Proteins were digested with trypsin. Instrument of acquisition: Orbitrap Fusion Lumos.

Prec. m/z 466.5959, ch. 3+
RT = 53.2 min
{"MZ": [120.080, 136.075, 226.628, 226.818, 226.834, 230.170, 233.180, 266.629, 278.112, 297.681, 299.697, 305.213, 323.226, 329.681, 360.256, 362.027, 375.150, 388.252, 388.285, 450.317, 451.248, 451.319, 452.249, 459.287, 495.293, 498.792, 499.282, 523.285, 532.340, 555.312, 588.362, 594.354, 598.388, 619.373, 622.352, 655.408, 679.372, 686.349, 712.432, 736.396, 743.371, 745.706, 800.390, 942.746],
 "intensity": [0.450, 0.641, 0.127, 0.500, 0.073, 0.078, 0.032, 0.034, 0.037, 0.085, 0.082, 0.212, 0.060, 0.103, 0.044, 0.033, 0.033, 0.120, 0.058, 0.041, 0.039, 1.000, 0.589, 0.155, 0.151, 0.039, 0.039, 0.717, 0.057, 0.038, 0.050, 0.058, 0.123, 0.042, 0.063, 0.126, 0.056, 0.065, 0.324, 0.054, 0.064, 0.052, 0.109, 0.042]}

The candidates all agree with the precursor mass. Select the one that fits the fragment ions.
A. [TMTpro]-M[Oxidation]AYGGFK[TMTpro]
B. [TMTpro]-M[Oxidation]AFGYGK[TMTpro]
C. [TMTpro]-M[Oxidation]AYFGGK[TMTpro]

Pick A, [TMTpro]-M[Oxidation]AYGGFK[TMTpro].

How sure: very strong, 99%
Explained peaks:
120.080: F immonium
136.075: Y immonium
278.112: int YGG
299.697: y2^2
305.213: tag ion
451.319: y1
452.249: b1
459.287: b2-CH4SO
495.293: a2
523.285: b2
598.388: y2
622.352: b3-CH4SO
655.408: y3
679.372: b4-CH4SO
686.349: b3
712.432: y4
736.396: b5-CH4SO
743.371: b4
800.390: b5